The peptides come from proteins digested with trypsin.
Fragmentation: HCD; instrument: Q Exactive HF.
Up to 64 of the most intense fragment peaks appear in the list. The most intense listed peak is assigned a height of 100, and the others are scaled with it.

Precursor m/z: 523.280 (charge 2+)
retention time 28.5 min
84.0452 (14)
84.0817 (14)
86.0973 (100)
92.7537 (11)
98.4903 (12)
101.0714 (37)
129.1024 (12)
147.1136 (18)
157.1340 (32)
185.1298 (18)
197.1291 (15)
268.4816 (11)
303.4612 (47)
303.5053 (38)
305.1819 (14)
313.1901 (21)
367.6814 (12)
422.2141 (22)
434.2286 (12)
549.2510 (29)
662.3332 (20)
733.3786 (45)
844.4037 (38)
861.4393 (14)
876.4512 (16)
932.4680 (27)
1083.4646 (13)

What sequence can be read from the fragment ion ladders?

For the precursor at m/z 523.280 in charge state 2+, the neutral mass is 1044.545 Da.

y series, read from the C-terminus, beginning at water plus a proton (19.018):
y1 147.1136: +128.0958 = K
y3 305.1819: +158.0683 = possibly A + S, or G + T
y4 434.2286: +129.0467 = E
y5 549.2510: +115.0224 = D
y6 662.3332: +113.0822 = L/I
y7 733.3786: +71.0454 = A
y8 861.4393: +128.0607 = Q
y9 932.4680: +71.0287 = A
Between the last y ion and the whole peptide (MH+): 113.08 = L/I

b ladder, read from the N-terminal end, beginning with a proton (1.007):
b2 185.1298: +184.1225 = possibly A + L/I
b3 313.1901: +128.0603 = Q

These steps get as far as LAQALDE[158.0683 Da]K, leaving the gaps open. L = Leu or Ile.

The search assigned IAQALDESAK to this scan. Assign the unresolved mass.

SA accounts for the 158.0683 gap (calc. 158.069).
Its calculated mass is 1044.545 Da, and the precursor gives 1044.545.

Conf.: confident, 99%
Peak assignments: y1 147.1136, y3 305.1819, y4 434.2286, y5 549.2510, y6 662.3332, y7 733.3786, y8 861.4393, y9 932.4680, b2 185.1298, b3 313.1901, y1-H2O 129.1024, y8-NH3 844.4037, y8-H2O++ 422.2141, a2 157.1340, E-H2O immonium 84.0452, K-NH3 immonium 84.0817, L/I immonium 86.0973, Q immonium 101.0714